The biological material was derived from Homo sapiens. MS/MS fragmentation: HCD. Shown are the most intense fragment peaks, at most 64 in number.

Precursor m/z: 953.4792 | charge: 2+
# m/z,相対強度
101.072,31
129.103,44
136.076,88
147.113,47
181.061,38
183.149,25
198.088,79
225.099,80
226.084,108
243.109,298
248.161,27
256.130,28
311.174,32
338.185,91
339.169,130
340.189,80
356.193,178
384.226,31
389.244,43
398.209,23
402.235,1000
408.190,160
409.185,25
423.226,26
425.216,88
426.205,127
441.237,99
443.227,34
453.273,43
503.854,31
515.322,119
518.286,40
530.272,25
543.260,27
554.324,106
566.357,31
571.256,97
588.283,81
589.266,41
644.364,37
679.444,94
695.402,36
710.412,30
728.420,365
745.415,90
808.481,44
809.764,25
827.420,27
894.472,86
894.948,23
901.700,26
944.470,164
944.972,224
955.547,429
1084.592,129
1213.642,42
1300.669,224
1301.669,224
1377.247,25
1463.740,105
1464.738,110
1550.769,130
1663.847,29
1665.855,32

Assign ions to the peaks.
  101.072 a1
  129.103 y1-H2O
  136.076 immonium Y
  147.113 y1
  225.099 b2-H2O
  226.084 b2-NH3
  243.109 b2
  248.161 y2
  256.130 int(PGT)
  338.185 b3-H2O
  339.169 b3-NH3
  340.189 int(EPI)
  356.193 b3
  384.226 y4-H2O
  402.235 y4
  425.216 b4-H2O
  426.205 b4-NH3
  441.237 int(EPIT)
  443.227 b4
  515.322 y5
  554.324 int(PITEI)
  588.283 b5-H2O
  589.266 b5-NH3
  644.364 y6
  745.415 y7
  944.470 p-H2O^2
  944.972 p-NH3^2
  955.547 y9
  1084.592 y10
  1213.642 y11
  1300.669 y12
  1301.669 y12 13C
  1463.740 y13
  1464.738 y13 13C
  1550.769 y14
  1663.847 y15

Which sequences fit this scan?
QNLSYSEEPITEIPGTK
Chance of being right: 99%

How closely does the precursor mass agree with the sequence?
Expected m/z 953.4756; deviation +3.7 ppm.

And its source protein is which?
Thiopurine S-methyltransferase (TPMT, P51580), residues 103 to 119.

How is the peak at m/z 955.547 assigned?
Assignment for m/z 955.547: y9, i.e. the last 9 residues (PITEIPGTK), charge 1+.